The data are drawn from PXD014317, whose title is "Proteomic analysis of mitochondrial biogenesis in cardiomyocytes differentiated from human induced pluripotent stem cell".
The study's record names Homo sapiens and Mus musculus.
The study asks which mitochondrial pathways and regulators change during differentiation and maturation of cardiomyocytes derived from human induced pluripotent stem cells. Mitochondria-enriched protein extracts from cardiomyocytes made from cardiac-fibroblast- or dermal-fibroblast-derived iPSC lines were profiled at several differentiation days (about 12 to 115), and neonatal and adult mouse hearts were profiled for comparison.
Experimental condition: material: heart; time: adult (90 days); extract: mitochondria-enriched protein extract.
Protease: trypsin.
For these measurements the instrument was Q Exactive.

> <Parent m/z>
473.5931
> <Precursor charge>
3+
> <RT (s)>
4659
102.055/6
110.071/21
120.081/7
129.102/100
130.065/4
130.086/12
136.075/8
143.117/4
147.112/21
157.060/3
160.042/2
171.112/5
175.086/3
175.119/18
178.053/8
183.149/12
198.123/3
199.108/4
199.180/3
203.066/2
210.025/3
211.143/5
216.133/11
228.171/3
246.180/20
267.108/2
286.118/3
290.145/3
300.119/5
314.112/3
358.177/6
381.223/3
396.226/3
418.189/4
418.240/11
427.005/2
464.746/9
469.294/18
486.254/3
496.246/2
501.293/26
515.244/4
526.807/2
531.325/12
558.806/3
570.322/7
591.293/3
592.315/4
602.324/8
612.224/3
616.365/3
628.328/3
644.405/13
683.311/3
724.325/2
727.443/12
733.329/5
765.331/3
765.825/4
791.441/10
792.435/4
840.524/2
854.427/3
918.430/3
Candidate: SKSDPIM[Oxidation]LLKDR (confidence 99%)
Chemical formula: C60H107N17O20S
Observed mass: 1417.757 Da
Order not fixed by the main ion series: S1-K2
Matched peaks: 175.119: y1, 290.145: y2, 418.240: y3, 531.325: y4, 644.405: y5, 791.441: y6, 396.226: y6²⁺, 501.293: y8²⁺, 558.806: y9²⁺, 602.324: y10²⁺, 216.133: b2, 418.189: b4, 515.244: b5, 628.328: b6, 727.443: y6-CH4SO, 840.524: y7-CH4SO, 469.294: y8-CH4SO²⁺, 526.807: y9-CH4SO²⁺, 570.322: y10-CH4SO²⁺, 198.123: b2-H2O, 199.108: b2-NH3, 300.119: int. SDP, 358.177: int. PIM[Oxidation]